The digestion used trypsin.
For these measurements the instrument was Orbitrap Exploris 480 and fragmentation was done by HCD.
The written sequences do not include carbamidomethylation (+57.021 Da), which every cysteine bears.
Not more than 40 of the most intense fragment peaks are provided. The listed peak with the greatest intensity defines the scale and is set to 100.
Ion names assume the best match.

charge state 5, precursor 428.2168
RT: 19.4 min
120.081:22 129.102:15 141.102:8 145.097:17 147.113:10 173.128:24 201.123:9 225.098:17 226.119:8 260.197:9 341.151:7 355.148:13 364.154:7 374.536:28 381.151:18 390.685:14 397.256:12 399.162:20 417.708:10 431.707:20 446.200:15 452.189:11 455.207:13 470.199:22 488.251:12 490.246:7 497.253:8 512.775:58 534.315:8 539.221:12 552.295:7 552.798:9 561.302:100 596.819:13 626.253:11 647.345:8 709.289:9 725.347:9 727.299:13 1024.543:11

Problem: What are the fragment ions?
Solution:
147.113,y1 +K
260.197,y2 +L
397.256,y3 +H
534.315,y4 +H
1024.543,y8
512.775,y8 2+
561.302,y9 2+ +P
374.536,y9 3+
596.819,y10 2+ +A
647.345,y11 2+ +T
225.098,b2 +HS
399.162,b4 +SS
470.199,b5 +A
129.102,y1-H2O
381.151,b4-H2O
452.189,b5-H2O
539.221,b6-H2O
626.253,b7-H2O
727.299,b8-H2O
364.154,b8-H2O 2+
173.128,int(TV-CO)
201.123,int(TV)
226.119,int(PQ)
725.347,int(PPQQHH)

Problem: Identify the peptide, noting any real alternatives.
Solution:
1) HSSSASSTVTAPPQQHHHLK	firm, 99%

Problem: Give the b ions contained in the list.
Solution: b2, b4 and b5.